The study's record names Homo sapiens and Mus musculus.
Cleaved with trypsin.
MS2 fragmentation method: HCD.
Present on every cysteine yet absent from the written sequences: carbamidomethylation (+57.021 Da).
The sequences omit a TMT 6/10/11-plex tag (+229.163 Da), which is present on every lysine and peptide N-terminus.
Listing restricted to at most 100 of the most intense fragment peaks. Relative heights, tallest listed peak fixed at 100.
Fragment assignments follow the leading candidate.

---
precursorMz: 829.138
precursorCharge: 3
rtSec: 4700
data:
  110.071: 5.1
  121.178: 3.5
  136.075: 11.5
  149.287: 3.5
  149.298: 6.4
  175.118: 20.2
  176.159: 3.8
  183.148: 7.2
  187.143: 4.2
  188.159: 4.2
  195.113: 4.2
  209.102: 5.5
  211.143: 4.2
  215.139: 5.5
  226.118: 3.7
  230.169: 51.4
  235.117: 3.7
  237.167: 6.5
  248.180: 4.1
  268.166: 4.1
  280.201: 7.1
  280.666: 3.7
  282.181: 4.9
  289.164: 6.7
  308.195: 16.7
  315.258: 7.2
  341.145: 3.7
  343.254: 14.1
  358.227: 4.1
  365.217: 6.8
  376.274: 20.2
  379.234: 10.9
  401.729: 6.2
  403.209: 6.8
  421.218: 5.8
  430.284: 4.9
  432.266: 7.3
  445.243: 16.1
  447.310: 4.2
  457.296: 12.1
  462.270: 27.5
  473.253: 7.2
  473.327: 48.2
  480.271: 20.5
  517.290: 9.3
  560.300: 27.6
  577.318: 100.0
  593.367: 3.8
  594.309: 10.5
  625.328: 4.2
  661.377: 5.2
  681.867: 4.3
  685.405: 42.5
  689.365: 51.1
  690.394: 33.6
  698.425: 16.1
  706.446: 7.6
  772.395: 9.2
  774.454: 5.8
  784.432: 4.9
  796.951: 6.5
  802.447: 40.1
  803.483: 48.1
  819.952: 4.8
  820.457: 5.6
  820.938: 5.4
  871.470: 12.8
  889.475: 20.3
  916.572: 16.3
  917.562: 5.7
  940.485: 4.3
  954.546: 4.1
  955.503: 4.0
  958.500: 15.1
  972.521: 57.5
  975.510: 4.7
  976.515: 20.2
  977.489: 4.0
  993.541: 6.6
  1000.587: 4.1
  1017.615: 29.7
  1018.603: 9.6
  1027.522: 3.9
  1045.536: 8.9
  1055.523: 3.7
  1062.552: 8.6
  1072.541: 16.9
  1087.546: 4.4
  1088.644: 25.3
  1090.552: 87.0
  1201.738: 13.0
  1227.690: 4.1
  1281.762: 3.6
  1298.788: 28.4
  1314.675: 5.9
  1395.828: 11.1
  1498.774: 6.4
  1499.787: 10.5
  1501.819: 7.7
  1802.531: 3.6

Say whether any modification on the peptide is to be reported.
No modification to report.

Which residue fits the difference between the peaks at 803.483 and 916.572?
They sit 113.089 apart, and that matches leucine or isoleucine (L/I) (residue mass 113.084).

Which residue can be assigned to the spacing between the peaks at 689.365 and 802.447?
The peaks are 113.082 apart, matching leucine or isoleucine (L/I) with residue mass 113.084.

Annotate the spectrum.
imm. H 110.071 | y1 175.118 | int. PL-CO 183.148 | int. TI-CO 187.143 | int. PP 195.113 | int. HA 209.102 | int. PL 211.143 | int. TI 215.139 | whole tag 230.169 | int. PH 235.117 | int. PLA 282.181 | y5 2+ 289.164 | int. PPL 308.195 | int. PPLA 379.234 | int. PPHA 403.209 | b2 432.266 | y4 480.271 | y5-NH3 560.300 | y5 577.318 | int. PPLATI 593.367 | b4 689.365 | y6 690.394 | y13 2+ 698.425 | a5 774.454 | b5-H2O 784.432 | b5 802.447 | y7 803.483 | b6-H2O 871.470 | b6 889.475 | y8 916.572 | y18-H2O 2+ 954.546 | b7-H2O 958.500 | b7 976.515 | y9-NH3 1000.587 | y9 1017.615 | a8 1062.552 | b8-H2O 1072.541 | y10 1088.644 | b8 1090.552 | y11 1201.738 | y12-NH3 1281.762 | y12 1298.788 | y13 1395.828

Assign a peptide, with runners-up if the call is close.
#1 TTQELSSNPPLATILIPPHAR, very high

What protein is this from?
Glycogen synthase kinase-3 beta (GSK3B, P49841, Homo sapiens), residues 363 to 383 (not unique: other genes encoding it, 1).

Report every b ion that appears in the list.
b2, b4, b5, b6, b7 and b8.

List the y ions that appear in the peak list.
y1, y4, y5, y6, y7, y8, y9, y10, y11, y12 and y13.

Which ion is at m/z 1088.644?
At m/z 1088.644 the ion is y10, which denotes the last 10 residues (ATILIPPHAR), charge 1+.